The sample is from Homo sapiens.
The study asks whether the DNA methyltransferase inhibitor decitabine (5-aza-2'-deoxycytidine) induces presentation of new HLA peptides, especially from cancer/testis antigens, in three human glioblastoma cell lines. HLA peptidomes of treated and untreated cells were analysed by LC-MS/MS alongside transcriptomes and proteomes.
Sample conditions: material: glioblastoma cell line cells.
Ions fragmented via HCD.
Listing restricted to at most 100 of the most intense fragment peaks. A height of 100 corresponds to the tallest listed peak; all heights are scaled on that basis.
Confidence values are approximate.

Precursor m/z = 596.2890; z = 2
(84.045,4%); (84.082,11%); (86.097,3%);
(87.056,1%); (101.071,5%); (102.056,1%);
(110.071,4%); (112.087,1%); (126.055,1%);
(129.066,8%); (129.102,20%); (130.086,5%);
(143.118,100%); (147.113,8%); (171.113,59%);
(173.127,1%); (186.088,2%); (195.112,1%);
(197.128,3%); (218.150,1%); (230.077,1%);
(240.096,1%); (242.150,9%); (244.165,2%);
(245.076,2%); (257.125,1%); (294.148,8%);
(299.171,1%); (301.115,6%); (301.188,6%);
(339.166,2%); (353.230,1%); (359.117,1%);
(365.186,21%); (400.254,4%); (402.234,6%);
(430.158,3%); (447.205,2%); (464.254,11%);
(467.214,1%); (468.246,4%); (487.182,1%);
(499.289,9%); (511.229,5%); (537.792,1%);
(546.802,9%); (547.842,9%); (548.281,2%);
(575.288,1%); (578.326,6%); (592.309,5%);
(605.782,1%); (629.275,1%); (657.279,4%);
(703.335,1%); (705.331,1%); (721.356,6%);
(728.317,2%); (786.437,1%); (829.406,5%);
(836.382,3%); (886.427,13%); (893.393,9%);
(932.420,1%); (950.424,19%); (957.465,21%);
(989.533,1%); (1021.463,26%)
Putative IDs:
1. AVAGGDEQVAM[+15.9949]K | 0.99
Molecular formula: C48H82N14O19S | Precursor error: +2.8 ppm | Explained intensity: 81% | Bond coverage: 10 of 11 | Protein's organism: Homo sapiens | Order not fixed by the main ion series: A1-V2
Peak annotations: imm(E-H2O) (84.05) | imm(K-NH3) (84.08) | imm(Q) (101.07) | imm(E) (102.06) | internal-AG (129.07) | y_1-H2O (129.10) | y_1-NH3 (130.09) | a_2 (143.12) | y_1 (147.11) | b_2 (171.11) | internal-AGG (186.09) | internal-GGD (230.08) | b_3 (242.15) | internal-DE (245.08) | y_2 (294.15) | b_4 (299.17) | internal-AGGD (301.12) | y_3-CH4SO (301.19) | internal-GGDE (359.12) | y_3 (365.19) | y_4-CH4SO (400.25) | internal-GDEQ (430.16) | y_8++ (447.21) | y_4 (464.25) | y_5-NH3 (575.29) | y_5 (592.31) | y_6 (721.36) | b_8 (728.32) | y_8-CH4SO (829.41) | y_7 (836.38) | y_9-CH4SO (886.43) | y_9-H2O (932.42) | y_9 (950.42) | y_10-CH4SO (957.47) | y_10 (1021.46)